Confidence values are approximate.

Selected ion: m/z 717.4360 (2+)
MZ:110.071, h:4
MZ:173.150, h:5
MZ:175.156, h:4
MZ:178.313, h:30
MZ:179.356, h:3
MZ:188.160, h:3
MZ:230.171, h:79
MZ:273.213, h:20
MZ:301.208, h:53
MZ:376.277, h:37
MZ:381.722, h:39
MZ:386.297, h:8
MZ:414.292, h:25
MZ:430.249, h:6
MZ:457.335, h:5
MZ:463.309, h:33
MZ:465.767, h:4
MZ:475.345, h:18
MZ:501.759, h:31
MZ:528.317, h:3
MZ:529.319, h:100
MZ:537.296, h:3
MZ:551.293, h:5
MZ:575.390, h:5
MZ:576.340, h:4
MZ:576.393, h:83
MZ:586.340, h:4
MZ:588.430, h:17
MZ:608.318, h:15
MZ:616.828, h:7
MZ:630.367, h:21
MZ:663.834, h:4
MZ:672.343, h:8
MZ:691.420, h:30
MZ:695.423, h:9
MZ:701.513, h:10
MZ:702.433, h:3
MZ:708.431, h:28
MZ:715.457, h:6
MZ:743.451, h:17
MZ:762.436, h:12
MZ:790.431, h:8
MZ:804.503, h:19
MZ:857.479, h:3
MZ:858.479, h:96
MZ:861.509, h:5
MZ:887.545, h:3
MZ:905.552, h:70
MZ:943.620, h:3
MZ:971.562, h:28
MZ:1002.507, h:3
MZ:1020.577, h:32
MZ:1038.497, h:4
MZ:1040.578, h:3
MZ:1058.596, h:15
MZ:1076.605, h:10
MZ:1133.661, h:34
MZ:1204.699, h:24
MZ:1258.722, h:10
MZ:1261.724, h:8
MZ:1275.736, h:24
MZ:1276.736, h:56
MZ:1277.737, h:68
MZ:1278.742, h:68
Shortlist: {"(+229.16)-ALDTLDLSK(+229.16)": 0.99}
PTMs: a TMT 6/10/11-plex tag on the N-terminus and a TMT 6/10/11-plex tag on K9
Elemental formula: C58[13C]8H114N12[15N]2O20
Monoisotopic mass: 1432.8543 Da
Mass error: +2.2 ppm
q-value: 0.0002
Observed mass: 1432.857 Da
Order taken from the database: none
Assignments: 230.171 cleaved tag | 273.213 a1 | 301.208 b1 | 376.277 y1 | 386.297 a2 | 414.292 b2 | 463.309 y2 | 529.319 b3 | 576.393 y3 | 630.367 b4 | 691.420 y4 | 708.431 precursor-H2O(2+) | 715.457 a5 | 743.451 b5 | 804.503 y5 | 858.479 b6 | 887.545 y6-H2O | 905.552 y6 | 971.562 b7 | 1020.577 y7 | 1040.578 b8-H2O | 1058.596 b8 | 1133.661 y8

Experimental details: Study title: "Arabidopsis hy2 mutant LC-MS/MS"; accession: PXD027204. The sample under study is from Arabidopsis thaliana. Conditions of this sample: strain: Col-4; material: seedlings; genotype: wild type; medium: half-strength Murashige and Skoog, 1% sucrose, agar; fraction: 5. Protease for the digest: trypsin. Fragmentation was carried out by HCD, with Orbitrap Fusion Lumos as the instrument.